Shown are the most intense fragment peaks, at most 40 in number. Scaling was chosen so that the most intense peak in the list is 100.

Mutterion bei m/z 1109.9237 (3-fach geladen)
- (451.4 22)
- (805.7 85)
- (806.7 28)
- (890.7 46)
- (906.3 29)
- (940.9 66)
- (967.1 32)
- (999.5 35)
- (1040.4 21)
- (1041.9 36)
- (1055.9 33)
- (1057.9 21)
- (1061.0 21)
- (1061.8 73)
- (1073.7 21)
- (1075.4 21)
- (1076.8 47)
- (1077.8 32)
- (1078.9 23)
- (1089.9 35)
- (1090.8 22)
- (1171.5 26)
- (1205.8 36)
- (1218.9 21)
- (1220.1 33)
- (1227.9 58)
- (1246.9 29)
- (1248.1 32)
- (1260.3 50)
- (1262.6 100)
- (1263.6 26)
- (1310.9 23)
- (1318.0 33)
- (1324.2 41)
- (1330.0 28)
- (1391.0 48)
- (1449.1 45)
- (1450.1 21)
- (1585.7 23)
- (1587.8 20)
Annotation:
y_1: 451.4
y_5: 805.7
y_8: 1089.9
y_9: 1218.9
y_14(2+): 940.9
y_16(2+): 1041.9
y_20(2+): 1220.1
b_5: 890.7
b_7: 1076.8
b_9: 1246.9
b_10: 1318.0
b_14(2+): 906.3
b_15(2+): 999.5
b_16(2+): 1055.9
b_19(2+): 1205.8
b_21(2+): 1310.9
y_5+i: 806.7
b_7+i: 1077.8
y_8+i: 1090.8
Best match: [TMTpro]-DIIEDADGIAMPHQWLEGNLPVSAK[TMTpro]
Match probability: 0.99
Alternatives: none in contention
Precursor error: +0.8 ppm
Intensity explained: 48%
Cleavages seen: 13 of 24
Protein's organism: Homo sapiens
Observed mass: 3326.749 Da

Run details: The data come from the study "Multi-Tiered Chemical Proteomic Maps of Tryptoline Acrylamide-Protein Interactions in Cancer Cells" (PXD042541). The sample is from Homo sapiens. Recorded for this sample: strain: Ramos; material: cells. The digesting enzyme was trypsin. Frag. method: CID. Fragment tolerance: 0.5 m/z.